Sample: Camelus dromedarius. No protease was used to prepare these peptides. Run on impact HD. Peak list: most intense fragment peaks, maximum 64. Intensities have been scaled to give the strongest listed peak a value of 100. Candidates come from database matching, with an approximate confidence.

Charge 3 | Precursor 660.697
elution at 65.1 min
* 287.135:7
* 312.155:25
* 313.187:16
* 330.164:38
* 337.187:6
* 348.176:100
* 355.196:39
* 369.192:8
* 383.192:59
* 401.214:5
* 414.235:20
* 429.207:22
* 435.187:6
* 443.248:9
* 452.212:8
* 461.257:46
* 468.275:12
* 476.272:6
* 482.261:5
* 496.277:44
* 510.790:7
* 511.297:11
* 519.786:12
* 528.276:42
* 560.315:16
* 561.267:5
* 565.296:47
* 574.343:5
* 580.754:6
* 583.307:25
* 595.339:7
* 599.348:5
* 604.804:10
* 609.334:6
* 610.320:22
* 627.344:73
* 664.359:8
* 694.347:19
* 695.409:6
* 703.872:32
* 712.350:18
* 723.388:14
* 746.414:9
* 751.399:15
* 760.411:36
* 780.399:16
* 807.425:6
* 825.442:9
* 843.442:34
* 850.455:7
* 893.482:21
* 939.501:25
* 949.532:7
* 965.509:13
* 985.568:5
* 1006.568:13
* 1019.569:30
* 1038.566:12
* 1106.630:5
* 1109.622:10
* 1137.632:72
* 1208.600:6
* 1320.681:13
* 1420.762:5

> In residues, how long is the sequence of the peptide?
Peptide length = 19 residues.

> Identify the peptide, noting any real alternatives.
VVNTNVPRASVPDGLLSEL
Probability: 99%

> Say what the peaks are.
y(3)	348.176
y(4)	461.257
y(5)	574.343
y(8)	843.442
b(3)	313.187
b(4)	414.235
b(5)	528.276
b(6)	627.344
b(9)^2	476.272
b(10)	1038.566
b(10)^2	519.786
b(11)	1137.632
b(14)^2	703.872
b(15)^2	760.411
y(3)-H2O	330.164
y(4)-H2O	443.248
y(8)-H2O	825.442
b(6)-H2O	609.334
b(6)-NH3	610.320
b(11)-H2O^2	560.315
b(15)-H2O^2	751.399
a(6)	599.348
VPD internal	312.155
ASVP internal	355.196
PDGL internal	383.192
VNTN internal	429.207
PDGLL internal	496.277
PRASV internal	511.297
PDGLLS internal	583.307

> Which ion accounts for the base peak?
The signal at m/z 348.176 is annotated y(3): the last 3 residues (SEL), charge 1+.

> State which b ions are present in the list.
b3, b4, b5, b6, b9, b10, b11, b14 and b15.

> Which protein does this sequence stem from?
Macrophage migration inhibitory factor (Cadr_000028313, A0A5N4C8Q5), residues 5 to 23.